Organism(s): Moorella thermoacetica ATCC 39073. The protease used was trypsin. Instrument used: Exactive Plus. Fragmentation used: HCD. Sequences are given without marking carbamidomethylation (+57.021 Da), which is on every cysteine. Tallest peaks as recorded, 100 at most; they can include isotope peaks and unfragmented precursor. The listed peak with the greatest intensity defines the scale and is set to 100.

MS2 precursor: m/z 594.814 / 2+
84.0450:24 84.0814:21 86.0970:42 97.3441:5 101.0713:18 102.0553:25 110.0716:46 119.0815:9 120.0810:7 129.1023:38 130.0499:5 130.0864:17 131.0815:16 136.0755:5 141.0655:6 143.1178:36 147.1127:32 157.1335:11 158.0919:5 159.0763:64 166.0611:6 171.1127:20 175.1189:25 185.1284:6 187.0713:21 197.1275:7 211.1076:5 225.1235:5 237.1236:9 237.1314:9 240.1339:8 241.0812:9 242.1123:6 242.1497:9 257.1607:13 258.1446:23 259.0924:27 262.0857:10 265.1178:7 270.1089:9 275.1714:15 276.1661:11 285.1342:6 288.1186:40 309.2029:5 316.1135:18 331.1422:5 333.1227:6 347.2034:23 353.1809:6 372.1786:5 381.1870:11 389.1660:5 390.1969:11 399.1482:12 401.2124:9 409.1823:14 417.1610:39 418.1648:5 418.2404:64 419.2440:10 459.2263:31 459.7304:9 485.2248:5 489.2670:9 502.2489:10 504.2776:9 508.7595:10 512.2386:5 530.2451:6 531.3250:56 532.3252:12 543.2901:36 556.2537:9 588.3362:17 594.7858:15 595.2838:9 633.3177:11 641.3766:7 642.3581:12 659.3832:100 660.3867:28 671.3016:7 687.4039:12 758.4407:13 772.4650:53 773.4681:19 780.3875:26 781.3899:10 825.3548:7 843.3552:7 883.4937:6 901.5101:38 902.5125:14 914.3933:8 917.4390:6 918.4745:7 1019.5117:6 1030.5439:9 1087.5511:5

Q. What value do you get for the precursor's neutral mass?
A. The expression (m/z − 1.00728) × 2 evaluates to 1187.613 Da.

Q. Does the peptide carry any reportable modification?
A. No modification to report.

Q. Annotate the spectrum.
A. imm(E-18) (84.0450), imm(L/I) (86.0970), imm(Q) (101.0713), imm(E) (102.0553), a2 (131.0815), b2-18 (141.0655), int. IA-28 (157.1335), y1-17 (158.0919), b2 (159.0763), y1 (175.1189), int. IA (185.1284), int. GE (187.0713), int. EE-18 (241.0812), int. IQ (242.1497), y5-18(2+) (257.1607), int. EE (259.0924), b3-18 (270.1089), y2 (276.1661), b3 (288.1186), int. GEE (316.1135), y3 (347.2034), int. EEI (372.1786), a4 (389.1660), b4-18 (399.1482), y4-17 (401.2124), b4 (417.1610), b4 iso1 (418.1648), y4 (418.2404), y4 iso1 (419.2440), a5 (502.2489), b5-18 (512.2386), b5 (530.2451), y5 (531.3250), y5 iso1 (532.3252), y6-18 (641.3766), y6-17 (642.3581), y6 (659.3832), y6 iso1 (660.3867), y7 (772.4650), y7 iso1 (773.4681), y8-18 (883.4937), y8 (901.5101), y8 iso1 (902.5125), y9 (1030.5439)

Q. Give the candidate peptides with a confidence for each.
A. TGEEIQIAATR
How sure: near certain
Next best: nothing close

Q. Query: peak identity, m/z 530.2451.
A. m/z 530.2451 = b5; the first 5 residues (TGEEI), charge 1+.

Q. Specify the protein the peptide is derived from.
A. Bacterial nucleoid protein Hbs (Moth_0085, Q2RMB5), residues 65 to 75 (not unique: other genes encoding it, 1).